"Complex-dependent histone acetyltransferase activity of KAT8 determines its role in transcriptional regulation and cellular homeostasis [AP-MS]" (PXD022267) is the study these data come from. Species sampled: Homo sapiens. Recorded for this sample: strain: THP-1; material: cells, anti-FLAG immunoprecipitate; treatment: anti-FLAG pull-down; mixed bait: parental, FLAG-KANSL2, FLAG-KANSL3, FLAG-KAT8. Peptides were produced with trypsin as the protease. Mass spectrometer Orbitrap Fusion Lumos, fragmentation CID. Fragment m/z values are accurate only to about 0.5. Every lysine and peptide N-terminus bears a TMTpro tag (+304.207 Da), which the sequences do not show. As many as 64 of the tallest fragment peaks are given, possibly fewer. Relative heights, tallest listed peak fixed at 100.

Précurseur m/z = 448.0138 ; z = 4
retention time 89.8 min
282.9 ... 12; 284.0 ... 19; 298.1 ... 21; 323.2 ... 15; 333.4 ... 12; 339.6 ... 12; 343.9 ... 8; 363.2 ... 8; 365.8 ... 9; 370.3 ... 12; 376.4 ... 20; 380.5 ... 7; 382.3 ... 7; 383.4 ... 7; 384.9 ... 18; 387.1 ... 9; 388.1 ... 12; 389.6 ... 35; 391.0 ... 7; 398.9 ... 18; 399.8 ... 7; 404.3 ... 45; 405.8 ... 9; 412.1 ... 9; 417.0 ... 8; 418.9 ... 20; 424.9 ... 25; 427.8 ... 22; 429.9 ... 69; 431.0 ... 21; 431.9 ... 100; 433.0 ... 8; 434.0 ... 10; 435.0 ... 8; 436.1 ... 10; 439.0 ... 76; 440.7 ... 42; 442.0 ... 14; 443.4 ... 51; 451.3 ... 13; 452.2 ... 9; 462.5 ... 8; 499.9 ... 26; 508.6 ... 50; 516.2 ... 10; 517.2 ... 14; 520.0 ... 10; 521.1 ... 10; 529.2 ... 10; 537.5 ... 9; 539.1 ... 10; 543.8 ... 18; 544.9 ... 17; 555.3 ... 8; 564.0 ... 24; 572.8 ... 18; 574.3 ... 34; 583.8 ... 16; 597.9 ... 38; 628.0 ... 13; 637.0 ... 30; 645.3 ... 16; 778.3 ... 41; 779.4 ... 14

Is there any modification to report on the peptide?
No modification to report.

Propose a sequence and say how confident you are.
1. VLGAQHFHSGK	99%

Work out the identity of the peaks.
451.3 -> y1, 440.7 -> y5²⁺, 572.8 -> y7²⁺, 382.3 -> y7³⁺, 637.0 -> y9²⁺, 404.3 -> b1, 574.3 -> b3, 645.3 -> b4, 597.9 -> b8²⁺, 508.6 -> y6²⁺ or y2